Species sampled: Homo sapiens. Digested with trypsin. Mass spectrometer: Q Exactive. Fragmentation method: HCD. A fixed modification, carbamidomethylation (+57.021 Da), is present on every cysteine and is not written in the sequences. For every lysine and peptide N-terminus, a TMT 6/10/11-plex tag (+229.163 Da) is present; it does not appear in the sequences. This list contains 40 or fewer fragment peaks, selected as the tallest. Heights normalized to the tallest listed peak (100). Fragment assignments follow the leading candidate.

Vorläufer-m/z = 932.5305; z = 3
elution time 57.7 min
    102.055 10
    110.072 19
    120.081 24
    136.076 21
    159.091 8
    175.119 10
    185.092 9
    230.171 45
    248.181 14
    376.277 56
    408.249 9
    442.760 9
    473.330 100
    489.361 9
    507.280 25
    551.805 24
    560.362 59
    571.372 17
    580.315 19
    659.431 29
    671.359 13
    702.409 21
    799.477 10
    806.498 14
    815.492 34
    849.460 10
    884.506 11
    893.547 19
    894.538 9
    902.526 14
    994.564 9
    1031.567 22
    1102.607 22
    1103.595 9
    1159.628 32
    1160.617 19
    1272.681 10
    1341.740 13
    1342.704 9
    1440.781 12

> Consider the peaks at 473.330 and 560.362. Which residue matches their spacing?
Subtraction gives 87.032, which matches the residue mass of serine (S) (87.032).

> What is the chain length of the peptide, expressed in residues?
22 residues in total.

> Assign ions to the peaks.
102.055: imm E, 120.081: imm F, 185.092: int(SP), 230.171: cleaved tag, 376.277: y1, 473.330: y2, 560.362: y3, 571.372: b3, 659.431: y4, 702.409: b4, 806.498: y5, 815.492: b5, 884.506: b6-H2O, 902.526: b6, 1031.567: b7, 1102.607: b8, 1159.628: b9, 1341.740: b11-H2O

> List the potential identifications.
LIDMLSEAGLSVIETTSFVSPK
Estimated confidence: fairly confident

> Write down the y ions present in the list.
y1, y2, y3, y4 and y5.

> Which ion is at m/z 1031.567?
At m/z 1031.567 the ion is b7, which denotes the first 7 residues (LIDMLSE), charge 1+.

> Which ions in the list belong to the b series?
b3, b4, b5, b6, b7, b8 and b9.

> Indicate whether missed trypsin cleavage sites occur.
No.